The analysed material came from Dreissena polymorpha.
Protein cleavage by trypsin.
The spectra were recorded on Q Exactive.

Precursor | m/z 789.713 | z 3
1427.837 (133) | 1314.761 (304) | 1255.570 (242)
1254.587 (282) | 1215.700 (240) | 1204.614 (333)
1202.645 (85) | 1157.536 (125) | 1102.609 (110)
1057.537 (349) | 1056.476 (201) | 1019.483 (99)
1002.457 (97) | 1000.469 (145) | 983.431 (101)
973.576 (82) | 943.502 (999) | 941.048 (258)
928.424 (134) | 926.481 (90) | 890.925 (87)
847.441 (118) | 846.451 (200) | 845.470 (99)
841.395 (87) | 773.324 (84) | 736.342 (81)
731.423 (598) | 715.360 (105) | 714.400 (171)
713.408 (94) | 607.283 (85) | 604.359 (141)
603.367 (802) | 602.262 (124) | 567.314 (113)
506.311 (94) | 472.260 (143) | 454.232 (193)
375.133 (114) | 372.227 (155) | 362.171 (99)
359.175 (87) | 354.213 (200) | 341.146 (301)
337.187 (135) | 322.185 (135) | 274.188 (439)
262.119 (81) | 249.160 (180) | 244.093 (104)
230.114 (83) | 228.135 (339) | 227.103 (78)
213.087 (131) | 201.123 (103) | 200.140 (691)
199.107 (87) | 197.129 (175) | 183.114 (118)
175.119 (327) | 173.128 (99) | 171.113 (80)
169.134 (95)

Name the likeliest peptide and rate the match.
{"NIMDQINNGYFNPDQPALFR": 0.99}

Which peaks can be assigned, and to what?
943.502 = y8, 603.367 = y5, 200.140 = a2, 731.423 = y6, 1057.537 = y9, 228.135 = b2, 1204.614 = y10, 175.119 = y1, 341.146 = int. PDQ, 846.451 = y7, 714.400 = y6-NH3, 472.260 = y8++, 322.185 = y2, 213.087 = int. PD, 602.262 = b5, 375.133 = int. MDQ, 244.093 = int. DQ, 983.431 = b9-NH3, 506.311 = y4, 926.481 = y8-NH3, 359.175 = b3, 262.119 = int. FN

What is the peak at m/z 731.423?
It is y6 at m/z 731.423: the last 6 residues (QPALFR), charge 1+.

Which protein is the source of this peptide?
Alpha-1,4 glucan phosphorylase (DPMN_089197, A0A9D4KVI1), residues 660 to 679.

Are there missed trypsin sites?
No, none.

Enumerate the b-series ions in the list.
b2, b3 and b5.